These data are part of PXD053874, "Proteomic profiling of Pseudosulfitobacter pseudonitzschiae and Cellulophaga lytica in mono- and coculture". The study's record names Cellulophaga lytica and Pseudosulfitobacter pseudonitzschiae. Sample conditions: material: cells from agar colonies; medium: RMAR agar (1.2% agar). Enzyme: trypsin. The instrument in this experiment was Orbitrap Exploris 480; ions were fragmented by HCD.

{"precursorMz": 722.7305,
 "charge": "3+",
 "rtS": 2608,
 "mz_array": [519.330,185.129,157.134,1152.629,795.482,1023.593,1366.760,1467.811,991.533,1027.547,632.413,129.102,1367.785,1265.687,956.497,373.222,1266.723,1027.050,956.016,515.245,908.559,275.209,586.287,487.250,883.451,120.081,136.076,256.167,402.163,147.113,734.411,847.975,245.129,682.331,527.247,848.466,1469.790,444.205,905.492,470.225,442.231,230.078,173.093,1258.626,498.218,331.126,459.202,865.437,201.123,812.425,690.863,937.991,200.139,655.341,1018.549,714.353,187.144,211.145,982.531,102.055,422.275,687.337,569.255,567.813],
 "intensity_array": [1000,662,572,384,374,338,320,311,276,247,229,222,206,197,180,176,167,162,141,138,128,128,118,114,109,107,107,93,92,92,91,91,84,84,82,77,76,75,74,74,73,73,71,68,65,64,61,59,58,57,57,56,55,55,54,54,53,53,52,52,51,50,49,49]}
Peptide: IAATDNLTTLEDIYLPFKK, near certain, 99%
Molecular formula: C100H160N22O31; Calculated mass: 2165.1620 Da; Precursor error: +3.5 ppm; Matched intensity: 78%; Bond coverage: 17 of 18; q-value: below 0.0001; Species: Cellulophaga lytica; Neutral mass: 2165.170 Da; Order not shown by the fragments: T9-L10
Peaks accounted for:
| m/z | ion |
|---|---|
| 102.055 | E immonium |
| 120.081 | F immonium |
| 129.102 | y1-H2O |
| 136.076 | Y immonium |
| 147.113 | y1 |
| 157.134 | a2 |
| 173.093 | int AT |
| 185.129 | b2 |
| 211.145 | int LP |
| 230.078 | int DN |
| 245.129 | int PF |
| 256.167 | b3 |
| 275.209 | y2 |
| 331.126 | int TDN |
| 373.222 | int PFK |
| 402.163 | int ATDN |
| 422.275 | y3 |
| 519.330 | y4 |
| 567.813 | y9-H2O^2 |
| 569.255 | b6-NH3 |
| 586.287 | b6 |
| 632.413 | y5 |
| 682.331 | b7-NH3 |
| 734.411 | y12^2 |
| 795.482 | y6 |
| 847.975 | y14^2 |
| 883.451 | b9-H2O |
| 905.492 | y15^2 |
| 908.559 | y7 |
| 956.016 | y16^2 |
| 982.531 | y17-H2O^2 |
| 991.533 | y17^2 |
| 1018.549 | y18-NH3^2 |
| 1023.593 | y8 |
| 1027.050 | y18^2 |
| 1027.547 | y18^2 iso1 |
| 1152.629 | y9 |
| 1258.626 | b12 |
| 1366.760 | y11 |
| 1467.811 | y12 |